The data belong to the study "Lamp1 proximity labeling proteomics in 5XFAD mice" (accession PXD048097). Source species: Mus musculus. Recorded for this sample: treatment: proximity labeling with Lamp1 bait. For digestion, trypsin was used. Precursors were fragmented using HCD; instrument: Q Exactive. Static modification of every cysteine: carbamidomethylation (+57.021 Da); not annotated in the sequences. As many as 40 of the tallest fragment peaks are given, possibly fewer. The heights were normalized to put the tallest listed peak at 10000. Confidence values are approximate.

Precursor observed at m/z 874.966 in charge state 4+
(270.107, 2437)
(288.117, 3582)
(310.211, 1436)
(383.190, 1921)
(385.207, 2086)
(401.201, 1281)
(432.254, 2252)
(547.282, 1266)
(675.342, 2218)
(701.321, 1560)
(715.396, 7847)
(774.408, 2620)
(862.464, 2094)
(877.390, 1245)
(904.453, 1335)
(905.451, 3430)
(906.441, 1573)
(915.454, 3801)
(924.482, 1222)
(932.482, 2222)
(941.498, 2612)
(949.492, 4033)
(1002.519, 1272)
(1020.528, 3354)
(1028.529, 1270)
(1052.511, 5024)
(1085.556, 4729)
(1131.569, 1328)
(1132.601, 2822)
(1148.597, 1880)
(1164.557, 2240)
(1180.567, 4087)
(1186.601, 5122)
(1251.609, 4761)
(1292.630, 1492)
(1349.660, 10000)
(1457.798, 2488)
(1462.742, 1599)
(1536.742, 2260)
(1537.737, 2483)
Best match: IKQESNQIGPEGGILSSTTVPLVQASFPEGALTK - 60%
Explained peaks: y7 (715.396) | y9 (949.492) | y10 (1020.528) | b15-NH3^2+ (774.408) | b8 (941.498) | y14 (1457.798) | y9-NH3 (932.482) | y8 (862.464) | y11 (1148.597) | int VPL (310.211) | y11-NH3 (1131.569) | y10-H2O (1002.519) | b8-NH3 (924.482)
Further peaks fit a co-eluting peptide: EASIYTGITLSEYFR (2+, m/z 875.44): b3 (288.117) | b4 (401.201) | y5 (701.321) | y7 (915.454) | y9 (1085.556) | y10 (1186.601) | y11 (1349.660)